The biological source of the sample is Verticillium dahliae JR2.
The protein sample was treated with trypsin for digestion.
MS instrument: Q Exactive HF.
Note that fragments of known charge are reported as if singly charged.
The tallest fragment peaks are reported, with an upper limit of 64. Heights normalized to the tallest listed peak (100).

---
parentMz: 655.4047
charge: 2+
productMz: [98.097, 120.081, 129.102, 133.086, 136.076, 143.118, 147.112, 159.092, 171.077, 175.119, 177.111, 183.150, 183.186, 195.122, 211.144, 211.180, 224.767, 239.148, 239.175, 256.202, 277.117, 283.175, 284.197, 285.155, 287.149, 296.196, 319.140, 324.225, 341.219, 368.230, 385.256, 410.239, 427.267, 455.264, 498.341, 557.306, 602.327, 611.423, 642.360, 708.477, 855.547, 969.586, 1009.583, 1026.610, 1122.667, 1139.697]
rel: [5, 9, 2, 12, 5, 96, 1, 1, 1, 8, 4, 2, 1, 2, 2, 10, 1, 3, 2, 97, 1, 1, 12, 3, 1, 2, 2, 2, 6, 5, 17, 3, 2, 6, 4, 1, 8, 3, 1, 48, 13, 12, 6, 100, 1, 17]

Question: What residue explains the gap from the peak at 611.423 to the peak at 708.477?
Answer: They sit 97.054 apart, and that matches proline (P) (residue mass 97.053).

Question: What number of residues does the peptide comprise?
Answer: It has 11 residues.

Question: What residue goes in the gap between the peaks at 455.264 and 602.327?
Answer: Delta = 147.063; match: phenylalanine (F) (residue mass 147.068).

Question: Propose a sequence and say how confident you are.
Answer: (cam)-LIGNFPLLPLR
Assignment confidence: good, 85%
Other contenders: none

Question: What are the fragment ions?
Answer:
ion	m/z
y9	1026.610
a2	256.202
a1	143.118
y6	708.477
y3	385.256
y10	1139.697
y7	855.547
b2	284.197
y8	969.586
imm(F)	120.081
y1	175.119
b5	602.327
b3	341.219
y9-NH3	1009.583
b4	455.264
y3-NH3	368.230
y4	498.341
internal IGN	285.155
y5	611.423
internal PL	211.144
internal PL-CO	183.150
internal GNF	319.140
a4	427.267
y10-NH3	1122.667

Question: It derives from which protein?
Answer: Actin-related protein 2/3 complex subunit 3 (BJF96_g3991, A0A2J8C6L9), residues 17 to 27.